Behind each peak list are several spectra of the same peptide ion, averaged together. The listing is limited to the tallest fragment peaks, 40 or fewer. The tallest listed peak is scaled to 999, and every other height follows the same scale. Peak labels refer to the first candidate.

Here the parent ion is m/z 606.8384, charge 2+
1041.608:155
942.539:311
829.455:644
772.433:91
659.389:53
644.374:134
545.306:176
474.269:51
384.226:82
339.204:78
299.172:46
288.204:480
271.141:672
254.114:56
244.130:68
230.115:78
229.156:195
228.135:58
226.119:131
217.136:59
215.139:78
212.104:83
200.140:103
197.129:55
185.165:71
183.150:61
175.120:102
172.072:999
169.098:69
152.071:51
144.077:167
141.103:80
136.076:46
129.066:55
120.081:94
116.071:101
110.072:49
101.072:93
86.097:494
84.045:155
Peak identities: y1+ +R (175.120), y2+ +L (288.204), y4+ +AD (474.269), y5+ +A (545.306), y6+ +V (644.374), y7+ +Q (772.433), y8+ +G (829.455), y9+ +I (942.539), y10+ +V (1041.608), b1+ +[Carbamyl]-Q (172.072), b2+ +V (271.141), b3+ +I (384.226), b2-NH3+ (254.114), a1+ (144.077), int(QV-CO) (200.140), int(QV) (228.135), int(IGQ) (299.172), imm Q-NH3 (84.045), imm L/I (86.097), imm Q (101.072)
Putative peptide: [Carbamyl]-QVIGQVAADLR, probability 99%
PTMs: carbamylation on the N-terminus
Chemical formula: C51H89N17O17
Monoisotopic mass: 1211.6622 Da
Organism: Escherichia coli

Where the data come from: The sample analysed here came from Escherichia coli. The data were collected using HCD fragmentation.